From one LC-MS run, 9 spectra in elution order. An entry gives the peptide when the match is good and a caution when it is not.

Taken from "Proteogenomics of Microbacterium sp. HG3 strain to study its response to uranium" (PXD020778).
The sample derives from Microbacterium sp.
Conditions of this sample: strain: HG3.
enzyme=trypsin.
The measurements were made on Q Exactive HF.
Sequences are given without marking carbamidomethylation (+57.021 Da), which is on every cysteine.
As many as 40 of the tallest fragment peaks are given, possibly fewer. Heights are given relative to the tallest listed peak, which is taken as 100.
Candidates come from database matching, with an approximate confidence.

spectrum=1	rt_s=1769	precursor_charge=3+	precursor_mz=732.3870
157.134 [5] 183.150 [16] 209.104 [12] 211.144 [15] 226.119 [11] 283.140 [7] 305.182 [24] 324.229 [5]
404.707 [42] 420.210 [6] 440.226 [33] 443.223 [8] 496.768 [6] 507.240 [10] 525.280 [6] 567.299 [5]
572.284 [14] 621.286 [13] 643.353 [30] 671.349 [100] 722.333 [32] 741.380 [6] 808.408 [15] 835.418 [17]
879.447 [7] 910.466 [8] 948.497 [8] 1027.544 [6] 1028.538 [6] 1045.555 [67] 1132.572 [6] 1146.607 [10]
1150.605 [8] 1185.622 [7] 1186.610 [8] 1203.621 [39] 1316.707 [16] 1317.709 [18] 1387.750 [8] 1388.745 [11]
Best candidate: RAEGASVHAIGTPLITNSDGTK
Certainty: 0.99
Other candidates: none
Matched intensity: 90% | Order not shown by the fragments: R1-S6, G20-K22
Fragment annotation:
| m/z | ion |
|---|---|
| 183.150 | int(PL-CO) |
| 209.104 | int(HA) |
| 211.144 | int(PL) |
| 305.182 | y3 |
| 324.229 | int(PLI) |
| 404.707 | b8^2 |
| 420.210 | y4 |
| 440.226 | b9^2 |
| 496.768 | b10^2 |
| 507.240 | y5 |
| 525.280 | b11^2 |
| 572.284 | b6 |
| 621.286 | y6 |
| 643.353 | a7 |
| 671.349 | b7 |
| 722.333 | y7 |
| 808.408 | b8 |
| 835.418 | y8 |
| 879.447 | b9 |
| 948.497 | y9 |
| 1027.544 | y10-H2O |
| 1028.538 | y10-NH3 |
| 1045.555 | y10 |
| 1146.607 | y11 |
| 1150.605 | b12 |
| 1185.622 | y12-H2O |
| 1203.621 | y12 |
| 1316.707 | y13 |
| 1317.709 | y13 M+1 |
| 1387.750 | y14 |
| 1388.745 | y14 M+1 |

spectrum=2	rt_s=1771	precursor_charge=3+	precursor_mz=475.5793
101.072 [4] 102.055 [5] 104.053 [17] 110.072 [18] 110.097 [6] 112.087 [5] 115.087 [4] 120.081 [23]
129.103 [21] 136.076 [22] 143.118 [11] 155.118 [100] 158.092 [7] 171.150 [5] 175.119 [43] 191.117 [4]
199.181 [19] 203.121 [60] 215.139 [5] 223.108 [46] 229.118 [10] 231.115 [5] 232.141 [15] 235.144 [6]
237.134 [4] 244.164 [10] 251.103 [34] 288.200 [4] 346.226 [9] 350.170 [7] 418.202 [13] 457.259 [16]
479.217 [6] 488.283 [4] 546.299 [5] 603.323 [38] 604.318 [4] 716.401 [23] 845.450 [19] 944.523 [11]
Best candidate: VMSYVEIGKGEGR
Certainty: 0.99
Other candidates: none
Matched intensity: 59% | Order not shown by the fragments: V1-M2, S3-Y4, G10-E11
Fragment annotation:
| m/z | ion |
|---|---|
| 102.055 | immonium E |
| 104.053 | immonium M |
| 112.087 | immonium R-NH3 |
| 136.076 | immonium Y |
| 158.092 | y1-NH3 |
| 175.119 | y1 |
| 203.121 | a2 |
| 223.108 | int(SY-CO) |
| 229.118 | int(VE) |
| 231.115 | b2 |
| 232.141 | y2 |
| 251.103 | int(SY) |
| 350.170 | int(SYV) |
| 418.202 | y4 |
| 479.217 | int(SYVE) |
| 546.299 | y5 |
| 603.323 | y6 |
| 716.401 | y7 |
| 845.450 | y8 |
| 944.523 | y9 |

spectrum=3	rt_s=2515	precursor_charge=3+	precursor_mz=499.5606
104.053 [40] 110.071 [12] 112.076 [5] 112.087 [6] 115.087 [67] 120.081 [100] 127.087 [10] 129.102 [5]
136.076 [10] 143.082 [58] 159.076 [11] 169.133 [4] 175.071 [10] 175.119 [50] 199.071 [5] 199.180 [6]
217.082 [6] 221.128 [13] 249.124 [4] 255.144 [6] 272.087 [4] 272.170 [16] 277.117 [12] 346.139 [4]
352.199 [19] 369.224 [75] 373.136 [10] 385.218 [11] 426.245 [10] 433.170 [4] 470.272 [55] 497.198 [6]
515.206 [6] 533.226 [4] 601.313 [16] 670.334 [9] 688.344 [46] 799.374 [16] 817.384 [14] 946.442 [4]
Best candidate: AASSDTFESMTPPR
Certainty: 0.99
Other candidates: none
Matched intensity: 87% | Order not shown by the fragments: S3-T6
Fragment annotation:
| m/z | ion |
|---|---|
| 104.053 | immonium M |
| 112.087 | immonium R-NH3 |
| 115.087 | a2 |
| 120.081 | immonium F |
| 143.082 | b2 |
| 159.076 | int(AS) |
| 175.071 | int(SS) |
| 175.119 | y1 |
| 199.071 | int(DT-H2O) |
| 217.082 | int(DT) |
| 221.128 | int(TF-CO) |
| 249.124 | int(TF) |
| 255.144 | y2-NH3 |
| 272.170 | y2 |
| 277.117 | int(FE) |
| 352.199 | y3-NH3 |
| 369.224 | y3 |
| 470.272 | y4 |
| 515.206 | b6-H2O |
| 533.226 | b6 |
| 601.313 | y5 |
| 670.334 | y6-H2O |
| 688.344 | y6 |
| 799.374 | y7-H2O |
| 817.384 | y7 |
| 946.442 | y8-H2O |

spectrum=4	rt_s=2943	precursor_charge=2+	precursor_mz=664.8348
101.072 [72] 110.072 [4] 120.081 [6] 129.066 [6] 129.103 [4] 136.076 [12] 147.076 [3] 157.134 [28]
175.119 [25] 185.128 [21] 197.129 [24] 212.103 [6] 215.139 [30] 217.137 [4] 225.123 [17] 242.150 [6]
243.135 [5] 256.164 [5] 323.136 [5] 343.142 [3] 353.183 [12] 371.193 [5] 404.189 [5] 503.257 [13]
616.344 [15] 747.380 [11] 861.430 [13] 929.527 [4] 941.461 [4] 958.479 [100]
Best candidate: ELQPNMLVNDR
Certainty: 0.99
Other candidates: none
Matched intensity: 73% | Order not shown by the fragments: E1-L2, N9-D10
Fragment annotation:
| m/z | ion |
|---|---|
| 101.072 | immonium Q |
| 175.119 | y1 |
| 212.103 | int(PN) |
| 215.139 | a2 |
| 225.123 | b2-H2O |
| 242.150 | int(LQ) |
| 243.135 | b2 |
| 343.142 | int(PNM) |
| 353.183 | b3-H2O |
| 371.193 | b3 |
| 404.189 | y3 |
| 503.257 | y4 |
| 616.344 | y5 |
| 747.380 | y6 |
| 861.430 | y7 |
| 941.461 | y8-NH3 |
| 958.479 | y8 |

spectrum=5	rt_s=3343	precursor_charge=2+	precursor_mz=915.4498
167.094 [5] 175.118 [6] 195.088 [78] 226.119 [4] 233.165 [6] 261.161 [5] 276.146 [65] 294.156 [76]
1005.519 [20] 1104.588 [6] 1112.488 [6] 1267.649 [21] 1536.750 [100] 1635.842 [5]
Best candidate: HGVPGDYVAGANIAGFER
Certainty: 0.90
Other candidates: none
Matched intensity: 95% | Order not shown by the fragments: H1-G2, P4-D6, A9-E17
Fragment annotation:
| m/z | ion |
|---|---|
| 167.094 | a2 |
| 175.118 | y1 |
| 195.088 | b2 |
| 276.146 | b3-H2O |
| 294.156 | b3 |
| 1005.519 | y10 |
| 1104.588 | y11 |
| 1267.649 | y12 |
| 1536.750 | y15 |
| 1635.842 | y16 |

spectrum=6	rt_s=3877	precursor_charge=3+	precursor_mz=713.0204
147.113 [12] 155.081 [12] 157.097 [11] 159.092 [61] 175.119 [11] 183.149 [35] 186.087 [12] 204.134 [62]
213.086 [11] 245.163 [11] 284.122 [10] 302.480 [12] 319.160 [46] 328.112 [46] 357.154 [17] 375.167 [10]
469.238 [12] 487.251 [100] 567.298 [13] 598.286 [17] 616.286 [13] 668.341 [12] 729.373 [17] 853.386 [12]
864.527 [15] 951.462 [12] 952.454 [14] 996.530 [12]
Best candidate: VGLPDDPATQM(ox)GPIIEPADGK
Certainty: 0.90
Other candidates: none
Matched intensity: 61% | Order not shown by the fragments: V1-G2, L3-M11, G12-I14, P17-A18
Fragment annotation:
| m/z | ion |
|---|---|
| 147.113 | y1 |
| 155.081 | int(GP) |
| 157.097 | b2 |
| 204.134 | y2 |
| 213.086 | int(PD) |
| 284.122 | int(DPA) |
| 319.160 | y3 |
| 328.112 | int(PDD) |
| 469.238 | y5-H2O |
| 487.251 | y5 |
| 598.286 | y6-H2O |
| 616.286 | y6 |
| 729.373 | y7 |
| 996.530 | y10 |

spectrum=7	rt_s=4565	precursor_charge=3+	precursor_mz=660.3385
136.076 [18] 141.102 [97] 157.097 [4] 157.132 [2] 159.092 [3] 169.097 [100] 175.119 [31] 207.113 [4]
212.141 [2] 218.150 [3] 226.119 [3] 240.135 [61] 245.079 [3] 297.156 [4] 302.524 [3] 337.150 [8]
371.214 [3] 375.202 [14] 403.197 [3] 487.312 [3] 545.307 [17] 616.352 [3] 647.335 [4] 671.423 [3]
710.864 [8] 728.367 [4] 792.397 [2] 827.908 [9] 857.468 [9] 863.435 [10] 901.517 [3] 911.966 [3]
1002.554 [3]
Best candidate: GVPAAYGGFETAIEEVGRR
Certainty: 0.90
Other candidates: none
Matched intensity: 36% | Order not shown by the fragments: G1-V2, G7-E14, V16-R18
Fragment annotation:
| m/z | ion |
|---|---|
| 136.076 | immonium Y |
| 157.097 | b2 |
| 175.119 | y1 |
| 240.135 | int(PAA) |
| 371.214 | y3-NH3 |
| 403.197 | int(PAAY) |
| 487.312 | y4 |
| 616.352 | y5 |
| 710.864 | y13^2 |
| 728.367 | y6-NH3 |
| 792.397 | y14^2 |
| 827.908 | y15^2 |
| 863.435 | y16^2 |
| 911.966 | y17^2 |

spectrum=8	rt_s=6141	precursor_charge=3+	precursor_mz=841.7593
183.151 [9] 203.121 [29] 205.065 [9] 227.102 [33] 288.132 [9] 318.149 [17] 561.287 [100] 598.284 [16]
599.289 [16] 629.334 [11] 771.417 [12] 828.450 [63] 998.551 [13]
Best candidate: MVSFAFAGVEPEIM(ox)GIGPIPSTEK
Certainty: 0.40
Other candidates: MVSFAFAGVQPEIM(ox)GIGPIPSTEK isolated at M+1 - 0.15; M(ox)VSFAFAGVEPEIMGIGPIPSTEK - 0.05
Fragment annotation, taking the likeliest candidate:
| m/z | ion |
|---|---|
| 203.121 | a2 |
| 205.065 | int(M(ox)G) |
| 227.102 | int(EP) |
| 318.149 | b3 |
| 561.287 | y5 |
| 771.417 | y7 |
| 828.450 | y8 |
| 998.551 | y10 |

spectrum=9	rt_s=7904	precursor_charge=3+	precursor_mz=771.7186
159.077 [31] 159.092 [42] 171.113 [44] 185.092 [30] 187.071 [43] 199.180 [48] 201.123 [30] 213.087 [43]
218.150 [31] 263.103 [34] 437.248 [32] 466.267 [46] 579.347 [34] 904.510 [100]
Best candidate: LGEWFGIDAFDASPDLITFAK
Certainty: 0.90
Other candidates: none
Matched intensity: 86% | Order not shown by the fragments: L1-G2, E3-S13, P14-L16, T18-F19, A20-K21
Fragment annotation:
| m/z | ion |
|---|---|
| 159.077 | int(AS) |
| 159.092 | immonium W |
| 171.113 | b2 |
| 185.092 | int(SP) |
| 187.071 | int(GE) |
| 201.123 | y2-NH3 |
| 213.087 | int(PD) |
| 218.150 | y2 |
| 263.103 | int(FD) |
| 466.267 | y4 |
| 579.347 | y5 |
| 904.510 | y8 |